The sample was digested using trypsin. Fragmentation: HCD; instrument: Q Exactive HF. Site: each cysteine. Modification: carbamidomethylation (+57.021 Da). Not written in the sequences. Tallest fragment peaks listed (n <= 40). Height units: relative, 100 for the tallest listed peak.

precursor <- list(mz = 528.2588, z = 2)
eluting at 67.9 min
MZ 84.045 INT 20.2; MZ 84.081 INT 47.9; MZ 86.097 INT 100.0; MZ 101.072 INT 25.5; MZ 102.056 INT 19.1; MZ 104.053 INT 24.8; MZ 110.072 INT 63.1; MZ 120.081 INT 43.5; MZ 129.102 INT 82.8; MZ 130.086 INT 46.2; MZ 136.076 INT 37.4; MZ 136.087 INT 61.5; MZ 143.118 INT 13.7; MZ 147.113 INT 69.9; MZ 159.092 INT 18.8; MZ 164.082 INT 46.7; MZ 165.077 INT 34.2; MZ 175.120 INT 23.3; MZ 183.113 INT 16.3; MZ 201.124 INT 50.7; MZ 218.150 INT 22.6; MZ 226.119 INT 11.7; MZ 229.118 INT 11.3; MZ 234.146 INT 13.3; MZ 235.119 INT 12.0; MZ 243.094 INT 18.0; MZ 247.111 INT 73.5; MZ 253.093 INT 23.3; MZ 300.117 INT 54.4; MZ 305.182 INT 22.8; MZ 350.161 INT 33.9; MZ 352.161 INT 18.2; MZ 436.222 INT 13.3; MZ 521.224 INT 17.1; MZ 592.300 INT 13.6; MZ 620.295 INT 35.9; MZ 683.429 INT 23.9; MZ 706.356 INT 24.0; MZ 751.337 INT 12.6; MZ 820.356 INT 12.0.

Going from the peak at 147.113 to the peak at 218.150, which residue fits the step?
Subtraction gives 71.037, which matches the residue mass of alanine (A) (71.037).

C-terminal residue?
Residue: lysine (K).

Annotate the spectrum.
y1 147.113 | y2 218.150 | y3 305.182 | y4 436.222 | y8 706.356 | b1 164.082 | b2 350.161 | b5 521.224 | b6 620.295 | b7 751.337 | y1-H2O 129.102 | y1-NH3 130.086 | y2-NH3 201.124 | b8-H2O 820.356 | a1 136.087 | a6 592.300 | immonium K-NH3 84.081 | immonium M 104.053 | immonium H 110.072 | immonium W 159.092

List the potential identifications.
#1 (+26)-HWGGGVMSAK, 85%
#2 anything else, 15%

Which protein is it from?
Large ribosomal subunit protein eL8 (rpl-7A, Q966C6, Caenorhabditis elegans), residues 237 to 246.